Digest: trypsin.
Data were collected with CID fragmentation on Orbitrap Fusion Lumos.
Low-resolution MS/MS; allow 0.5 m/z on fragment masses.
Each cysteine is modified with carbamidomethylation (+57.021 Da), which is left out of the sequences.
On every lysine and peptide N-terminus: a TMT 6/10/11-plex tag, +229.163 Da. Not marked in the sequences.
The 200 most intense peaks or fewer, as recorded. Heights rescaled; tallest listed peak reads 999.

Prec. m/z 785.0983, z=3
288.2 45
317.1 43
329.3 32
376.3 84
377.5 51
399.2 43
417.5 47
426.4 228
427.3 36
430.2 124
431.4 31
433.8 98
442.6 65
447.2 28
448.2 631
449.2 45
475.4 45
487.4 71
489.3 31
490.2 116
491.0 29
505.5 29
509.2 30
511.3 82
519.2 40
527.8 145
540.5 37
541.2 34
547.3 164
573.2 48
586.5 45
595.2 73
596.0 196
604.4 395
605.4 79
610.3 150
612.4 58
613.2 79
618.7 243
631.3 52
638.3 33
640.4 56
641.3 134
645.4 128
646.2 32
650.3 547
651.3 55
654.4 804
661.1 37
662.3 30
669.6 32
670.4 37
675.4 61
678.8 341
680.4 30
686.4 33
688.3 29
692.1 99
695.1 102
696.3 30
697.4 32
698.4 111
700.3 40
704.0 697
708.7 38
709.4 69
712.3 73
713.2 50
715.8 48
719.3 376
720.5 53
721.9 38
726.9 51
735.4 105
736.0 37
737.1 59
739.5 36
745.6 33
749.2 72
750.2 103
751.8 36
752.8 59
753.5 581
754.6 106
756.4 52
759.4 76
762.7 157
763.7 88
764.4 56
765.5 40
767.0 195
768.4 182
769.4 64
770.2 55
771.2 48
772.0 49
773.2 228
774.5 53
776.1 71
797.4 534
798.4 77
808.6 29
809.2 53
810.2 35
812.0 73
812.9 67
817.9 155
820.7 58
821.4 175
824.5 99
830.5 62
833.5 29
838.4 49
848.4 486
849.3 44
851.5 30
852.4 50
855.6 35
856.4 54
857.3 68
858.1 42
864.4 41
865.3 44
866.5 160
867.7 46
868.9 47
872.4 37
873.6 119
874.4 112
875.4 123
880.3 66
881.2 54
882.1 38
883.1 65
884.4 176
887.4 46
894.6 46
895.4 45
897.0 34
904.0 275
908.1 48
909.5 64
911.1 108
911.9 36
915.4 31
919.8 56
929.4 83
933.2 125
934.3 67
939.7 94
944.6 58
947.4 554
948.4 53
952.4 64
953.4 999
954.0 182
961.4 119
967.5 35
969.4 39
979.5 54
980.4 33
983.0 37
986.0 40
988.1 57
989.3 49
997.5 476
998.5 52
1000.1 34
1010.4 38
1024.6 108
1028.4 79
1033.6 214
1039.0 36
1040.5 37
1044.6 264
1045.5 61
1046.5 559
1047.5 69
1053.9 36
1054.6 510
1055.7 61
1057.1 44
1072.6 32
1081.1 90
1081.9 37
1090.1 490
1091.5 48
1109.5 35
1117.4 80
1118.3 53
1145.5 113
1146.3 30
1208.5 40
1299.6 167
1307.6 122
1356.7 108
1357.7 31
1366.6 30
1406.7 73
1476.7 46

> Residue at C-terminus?
R (arginine).

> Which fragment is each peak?
m/z 288.2: y2
m/z 317.1: b1
m/z 430.2: b2
m/z 431.4: b2 iso1
m/z 448.2: y3
m/z 449.2: y3 iso1
m/z 547.3: y4
m/z 596.0: b11-H2O 2+
m/z 604.4: y5
m/z 605.4: y5 iso1
m/z 641.3: y12-H2O 2+
m/z 645.4: b12-H2O 2+
m/z 650.3: y12 2+
m/z 654.4: b12 2+
m/z 678.8: y13 2+
m/z 695.1: b13-H2O 2+
m/z 698.4: b5
m/z 704.0: b13 2+
m/z 719.3: y6
m/z 720.5: y6 iso1
m/z 735.4: y14 2+
m/z 753.5: b14 2+
m/z 797.4: b6
m/z 798.4: b6 iso1
m/z 817.9: b15 2+
m/z 848.4: y7
m/z 849.3: y7 iso1
m/z 866.5: b7-H2O or b16-H2O 2+
m/z 875.4: b16 2+
m/z 884.4: b7
m/z 904.0: b17 2+
m/z 929.4: y8-H2O
m/z 947.4: y8
m/z 948.4: y8 iso1
m/z 953.4: b18 2+
m/z 997.5: b8
m/z 998.5: b8 iso1
m/z 1024.6: b19-H2O 2+
m/z 1033.6: b19 2+
m/z 1046.5: y9
m/z 1047.5: y9 iso1
m/z 1054.6: b9
m/z 1055.7: b9 iso1
m/z 1081.1: b20-H2O 2+
m/z 1090.1: b20 2+
m/z 1145.5: y10
m/z 1146.3: y10 iso1
m/z 1299.6: y12
m/z 1307.6: b12
m/z 1356.7: y13
m/z 1357.7: y13 iso1
m/z 1406.7: b13

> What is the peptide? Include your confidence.
SIGPNVSLGPGVVVEDGVCIR
Confidence in the match: 0.99
Alternative assignments: none

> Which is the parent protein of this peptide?
Mannose-1-phosphate guanylyltransferase catalytic subunit beta (GMPPB, Q9Y5P6), residues 267 to 287.